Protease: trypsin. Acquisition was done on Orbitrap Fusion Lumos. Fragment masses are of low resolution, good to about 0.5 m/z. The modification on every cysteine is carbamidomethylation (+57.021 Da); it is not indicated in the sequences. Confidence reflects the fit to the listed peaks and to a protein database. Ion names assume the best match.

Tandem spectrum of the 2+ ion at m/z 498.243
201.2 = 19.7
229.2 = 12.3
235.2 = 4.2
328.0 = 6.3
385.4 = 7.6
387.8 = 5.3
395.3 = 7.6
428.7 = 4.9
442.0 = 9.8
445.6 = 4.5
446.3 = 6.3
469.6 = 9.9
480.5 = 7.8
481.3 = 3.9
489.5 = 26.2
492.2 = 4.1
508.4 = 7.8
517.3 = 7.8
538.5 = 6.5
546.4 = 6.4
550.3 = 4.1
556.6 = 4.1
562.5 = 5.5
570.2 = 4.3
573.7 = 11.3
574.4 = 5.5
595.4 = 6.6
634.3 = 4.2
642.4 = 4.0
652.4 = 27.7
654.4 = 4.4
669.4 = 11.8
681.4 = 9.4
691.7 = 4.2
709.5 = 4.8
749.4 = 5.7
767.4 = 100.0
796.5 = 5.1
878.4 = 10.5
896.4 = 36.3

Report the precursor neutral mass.
From (m/z − 1.00728) × 2 we get 994.471 Da.

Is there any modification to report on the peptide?
The answer is no.

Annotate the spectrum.
y7 767.4 | y8 896.4 | y6 652.4 | precursor-H2O(2+) 489.5 | a2 201.2 | b2 229.2 | y8-H2O 878.4 | y4 508.4 | y3 395.3 | y5 595.4 | y7-H2O 749.4 | y6-H2O 634.3

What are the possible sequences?
VEDGSLYGR
Confidence: 99%

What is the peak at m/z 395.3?
Ion: y3. m/z: 395.3. Corresponds to the last 3 residues (YGR), charge 1+.